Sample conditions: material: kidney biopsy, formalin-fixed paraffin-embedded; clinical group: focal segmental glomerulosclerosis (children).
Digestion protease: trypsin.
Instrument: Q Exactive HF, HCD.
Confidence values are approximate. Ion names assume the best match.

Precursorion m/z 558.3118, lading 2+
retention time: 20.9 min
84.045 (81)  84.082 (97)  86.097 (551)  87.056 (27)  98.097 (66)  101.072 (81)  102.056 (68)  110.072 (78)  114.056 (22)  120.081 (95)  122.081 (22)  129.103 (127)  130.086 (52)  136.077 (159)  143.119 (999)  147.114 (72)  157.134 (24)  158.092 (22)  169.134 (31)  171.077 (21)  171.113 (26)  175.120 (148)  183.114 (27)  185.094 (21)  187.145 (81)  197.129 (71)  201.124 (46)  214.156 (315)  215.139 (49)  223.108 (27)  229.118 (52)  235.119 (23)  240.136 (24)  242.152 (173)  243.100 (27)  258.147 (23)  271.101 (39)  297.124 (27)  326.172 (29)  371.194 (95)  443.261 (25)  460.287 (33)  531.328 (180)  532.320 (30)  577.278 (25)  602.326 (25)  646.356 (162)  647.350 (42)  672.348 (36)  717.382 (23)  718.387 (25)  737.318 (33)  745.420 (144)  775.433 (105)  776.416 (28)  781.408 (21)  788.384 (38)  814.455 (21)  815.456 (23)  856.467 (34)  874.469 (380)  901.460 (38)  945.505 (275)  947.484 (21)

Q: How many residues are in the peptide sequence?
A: 10 amino acid residues.

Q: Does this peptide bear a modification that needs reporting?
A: Yes, this peptide carries carbamidomethylation on the N-terminus.

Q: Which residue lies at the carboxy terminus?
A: Arginine (R)

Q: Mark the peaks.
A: 175.120 is y1 +R; 460.287 is y4 +SVV; 531.328 is y5 +A; 646.356 is y6 +D; 745.420 is y7 +V; 874.469 is y8 +E; 945.505 is y9 +A; 171.113 is b1 +(cam)-I; 242.152 is b2 +A; 371.194 is b3 +E; 158.092 is y1-NH3; 443.261 is y4-NH3; 143.119 is a1; 214.156 is a2; 201.124 is EV-CO internal; 229.118 is EV internal; 240.136 is ASV-H2O internal; 258.147 is ASV internal; 84.045 is imm E-H2O; 86.097 is imm L/I; 102.056 is imm E

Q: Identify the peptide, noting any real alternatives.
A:
#1 (cam)-IAEVDASVVR (0.85)

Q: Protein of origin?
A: Cytochrome b-c1 complex subunit 1, mitochondrial (UQCRC1, P31930), residues 433 to 442.

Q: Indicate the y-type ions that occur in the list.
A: y1, y4, y5, y6, y7, y8 and y9.